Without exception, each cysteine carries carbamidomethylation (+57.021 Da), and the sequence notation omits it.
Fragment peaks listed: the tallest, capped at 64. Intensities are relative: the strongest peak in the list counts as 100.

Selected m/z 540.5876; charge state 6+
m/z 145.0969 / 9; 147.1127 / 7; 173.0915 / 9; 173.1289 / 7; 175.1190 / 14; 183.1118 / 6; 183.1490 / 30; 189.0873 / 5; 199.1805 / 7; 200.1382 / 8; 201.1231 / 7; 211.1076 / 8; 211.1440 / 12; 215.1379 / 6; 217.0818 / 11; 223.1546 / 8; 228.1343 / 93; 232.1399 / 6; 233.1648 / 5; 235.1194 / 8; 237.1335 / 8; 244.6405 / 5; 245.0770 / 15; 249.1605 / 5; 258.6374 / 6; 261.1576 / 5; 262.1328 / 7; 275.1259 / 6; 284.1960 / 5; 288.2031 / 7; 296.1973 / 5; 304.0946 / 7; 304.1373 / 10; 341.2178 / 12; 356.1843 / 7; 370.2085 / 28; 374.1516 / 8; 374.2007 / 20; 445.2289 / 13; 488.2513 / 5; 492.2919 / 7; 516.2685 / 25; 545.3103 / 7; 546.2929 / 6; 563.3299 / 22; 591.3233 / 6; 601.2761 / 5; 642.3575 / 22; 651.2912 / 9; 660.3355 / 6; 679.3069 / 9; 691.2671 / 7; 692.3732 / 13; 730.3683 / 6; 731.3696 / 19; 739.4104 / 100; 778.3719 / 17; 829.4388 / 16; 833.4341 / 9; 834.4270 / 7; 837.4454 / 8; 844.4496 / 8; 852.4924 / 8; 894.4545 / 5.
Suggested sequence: VHHAAPLSEAPHDDAHGNFQYDHEAFLGR
Estimated probability: 90%
PTMs: none
Molecular formula: C143H200N44O44
Monoisotopic mass: 3237.4765 Da
Source protein: Reticulocalbin-3 (RCN3, Q2KJ39)
Protein positions: 34-62
Species: Bos taurus
Measured neutral mass: 3237.482 Da
Residues the ladder does not order: V1-H2, H3-A4, P6-D22, F26-L27
Matched peaks: {"y_1": 175.1190, "y_2": 232.1399, "b_2": 237.1335, "b_5^2+": 258.6374, "b_3-18": 356.1843, "b_4": 445.2289, "y_4": 492.2919, "b_5": 516.2685, "y_5": 563.3299, "y_6": 692.3732, "y_7": 829.4388}

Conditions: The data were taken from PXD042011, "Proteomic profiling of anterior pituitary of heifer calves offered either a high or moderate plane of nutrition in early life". Sample species: Bos taurus. Sample conditions: material: anterior pituitary; time: 21 weeks of age. Cleaved with trypsin. Data were collected with HCD fragmentation on Q Exactive HF.